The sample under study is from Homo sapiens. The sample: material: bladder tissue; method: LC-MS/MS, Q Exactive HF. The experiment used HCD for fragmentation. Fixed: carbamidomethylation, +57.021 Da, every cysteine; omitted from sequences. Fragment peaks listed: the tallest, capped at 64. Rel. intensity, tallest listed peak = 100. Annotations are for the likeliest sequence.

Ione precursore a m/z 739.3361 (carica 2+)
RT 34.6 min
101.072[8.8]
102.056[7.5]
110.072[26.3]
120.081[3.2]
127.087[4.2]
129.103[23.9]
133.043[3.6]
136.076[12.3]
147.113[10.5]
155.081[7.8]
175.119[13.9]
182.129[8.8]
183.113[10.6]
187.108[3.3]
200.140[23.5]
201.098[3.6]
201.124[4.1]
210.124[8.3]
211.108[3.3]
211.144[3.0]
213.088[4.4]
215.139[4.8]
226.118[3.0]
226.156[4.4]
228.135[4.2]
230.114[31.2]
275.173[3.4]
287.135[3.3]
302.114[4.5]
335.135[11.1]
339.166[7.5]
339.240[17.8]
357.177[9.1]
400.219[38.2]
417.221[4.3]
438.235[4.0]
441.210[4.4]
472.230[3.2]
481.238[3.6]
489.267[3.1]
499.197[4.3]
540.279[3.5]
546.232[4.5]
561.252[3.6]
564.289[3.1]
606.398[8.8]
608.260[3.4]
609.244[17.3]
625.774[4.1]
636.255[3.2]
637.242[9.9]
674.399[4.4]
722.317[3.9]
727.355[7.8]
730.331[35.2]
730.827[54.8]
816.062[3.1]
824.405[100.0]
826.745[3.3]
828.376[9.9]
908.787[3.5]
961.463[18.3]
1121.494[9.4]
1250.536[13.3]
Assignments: 175.119 (y1 +R); 417.221 (y3 +NQ); 564.289 (y4 +F); 727.355 (y5 +Y); 824.405 (y6 +P); 961.463 (y7 +H); 481.238 (y7^2+); 1121.494 (y8 +C); 561.252 (y8^2+); 1250.536 (y9 +E); 625.774 (y9^2+); 228.135 (b2 +QV); 357.177 (b3 +E); 210.124 (b2-H2O); 211.108 (b2-NH3); 339.166 (b3-H2O); 499.197 (b4-H2O); 636.255 (b5-H2O); 637.242 (b5-NH3); 101.072 (a1); 200.140 (a2); 730.331 (parent-H2O^2+); 730.827 (parent-NH3^2+); 102.056 (imm. E); 110.072 (imm. H); 120.081 (imm. F); 133.043 (imm. C(cam)); 136.076 (imm. Y)
Potential peptides:
1. QVECHPYFNQR (confidence 0.99)
Mods: only the fixed ones
Chemical formula: C64H92N20O19S
Calculated monoisotopic mass: 1476.6568 Da
Precursor mass error: +0.6 ppm
Share of listed intensity explained: 59%
Cleavages seen: 8 of 10